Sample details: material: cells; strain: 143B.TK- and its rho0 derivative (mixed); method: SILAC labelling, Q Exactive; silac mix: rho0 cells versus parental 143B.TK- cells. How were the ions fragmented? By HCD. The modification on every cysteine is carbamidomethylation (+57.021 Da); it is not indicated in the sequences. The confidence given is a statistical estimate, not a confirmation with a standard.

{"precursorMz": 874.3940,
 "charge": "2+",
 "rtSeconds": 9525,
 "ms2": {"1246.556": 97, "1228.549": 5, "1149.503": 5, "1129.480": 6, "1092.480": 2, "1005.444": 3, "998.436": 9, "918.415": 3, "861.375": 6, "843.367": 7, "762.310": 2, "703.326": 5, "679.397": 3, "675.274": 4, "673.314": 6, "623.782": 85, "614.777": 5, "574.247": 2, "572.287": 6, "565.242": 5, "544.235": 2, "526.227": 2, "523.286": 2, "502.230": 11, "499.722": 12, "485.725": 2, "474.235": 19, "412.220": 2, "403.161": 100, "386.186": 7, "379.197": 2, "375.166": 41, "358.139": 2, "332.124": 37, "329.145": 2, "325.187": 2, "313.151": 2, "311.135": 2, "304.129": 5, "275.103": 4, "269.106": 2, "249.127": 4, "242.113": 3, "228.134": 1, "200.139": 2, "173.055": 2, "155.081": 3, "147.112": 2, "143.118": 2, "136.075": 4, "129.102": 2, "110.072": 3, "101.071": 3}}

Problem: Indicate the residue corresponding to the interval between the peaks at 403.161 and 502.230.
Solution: The spacing of 99.069 matches valine (V), whose residue mass is 99.068.

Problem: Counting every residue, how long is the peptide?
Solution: It contains 17 residues.

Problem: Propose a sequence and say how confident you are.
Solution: [-17.0265]-QYGAVPGSSSQMSVHMV
Probability: 0.99
Not ruled out: none found

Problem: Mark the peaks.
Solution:
- imm. Q, 101.071
- imm. H, 110.072
- imm. Y, 136.075
- int PG, 155.081
- int GAV, 228.134
- int PGS, 242.113
- y2, 249.127
- int HM, 269.106
- b2, 275.103
- a3, 304.129
- int GAVP, 325.187
- int PGSS, 329.145
- b3, 332.124
- a4, 375.166
- y3, 386.186
- b4, 403.161
- a5, 474.235
- b5, 502.230
- int PGSSSQ, 544.235
- y5, 572.287
- y12-H2O++, 614.777
- y12++, 623.782
- y13++, 673.314
- y6, 703.326
- y8, 918.415
- y9, 1005.444
- y10, 1092.480
- y11, 1149.503
- y12-H2O, 1228.549
- y12, 1246.556

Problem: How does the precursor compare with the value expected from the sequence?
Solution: The m/z calculates to 874.3925, so the error is +1.7 ppm.

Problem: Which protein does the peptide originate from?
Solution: T-box transcription factor TBX15 (TBX15, Q96SF7), residues 586 to 602.

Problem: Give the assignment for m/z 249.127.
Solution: The peak at m/z 249.127 comes from y2, that is, the last 2 residues (MV), charge 1+.

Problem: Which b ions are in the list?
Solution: b2, b3, b4 and b5.